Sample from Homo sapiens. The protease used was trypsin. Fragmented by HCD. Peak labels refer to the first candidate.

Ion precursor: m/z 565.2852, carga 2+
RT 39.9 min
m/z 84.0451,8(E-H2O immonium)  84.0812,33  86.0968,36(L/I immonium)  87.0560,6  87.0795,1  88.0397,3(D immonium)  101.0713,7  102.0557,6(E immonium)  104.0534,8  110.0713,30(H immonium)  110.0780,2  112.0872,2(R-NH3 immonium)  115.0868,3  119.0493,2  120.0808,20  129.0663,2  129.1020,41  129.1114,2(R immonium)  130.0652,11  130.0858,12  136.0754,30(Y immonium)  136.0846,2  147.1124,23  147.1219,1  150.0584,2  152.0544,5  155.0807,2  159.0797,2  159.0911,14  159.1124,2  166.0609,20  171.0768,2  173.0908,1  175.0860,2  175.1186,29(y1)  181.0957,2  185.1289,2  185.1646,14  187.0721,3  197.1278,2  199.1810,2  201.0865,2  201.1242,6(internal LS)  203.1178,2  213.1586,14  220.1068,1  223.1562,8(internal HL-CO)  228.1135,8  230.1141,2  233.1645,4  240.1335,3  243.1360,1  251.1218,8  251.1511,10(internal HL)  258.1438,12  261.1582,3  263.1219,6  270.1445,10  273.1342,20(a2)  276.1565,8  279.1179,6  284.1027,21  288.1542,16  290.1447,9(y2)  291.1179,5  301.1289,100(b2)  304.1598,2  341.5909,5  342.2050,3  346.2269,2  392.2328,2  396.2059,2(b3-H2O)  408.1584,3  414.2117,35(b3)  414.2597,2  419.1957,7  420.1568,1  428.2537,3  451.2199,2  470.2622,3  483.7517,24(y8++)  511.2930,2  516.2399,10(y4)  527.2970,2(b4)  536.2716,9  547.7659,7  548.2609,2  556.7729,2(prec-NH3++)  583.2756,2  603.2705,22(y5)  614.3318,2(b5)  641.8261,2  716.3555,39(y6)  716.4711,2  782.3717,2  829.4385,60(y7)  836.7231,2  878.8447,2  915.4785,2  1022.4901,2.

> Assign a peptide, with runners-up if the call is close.
YHLLSPEDR
Probability: 99%

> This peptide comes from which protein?
Kelch-like protein 7 (KLHL7, Q8IXQ5), residues 269 to 277.

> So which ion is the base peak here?
What appears at m/z 301.1289 is b2, namely the first 2 residues (YH), charge 1+.

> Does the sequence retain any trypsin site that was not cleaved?
Missed sites: 0.

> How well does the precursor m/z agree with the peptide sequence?
Using the theoretical m/z of 565.2855, one obtains an error of -0.5 ppm.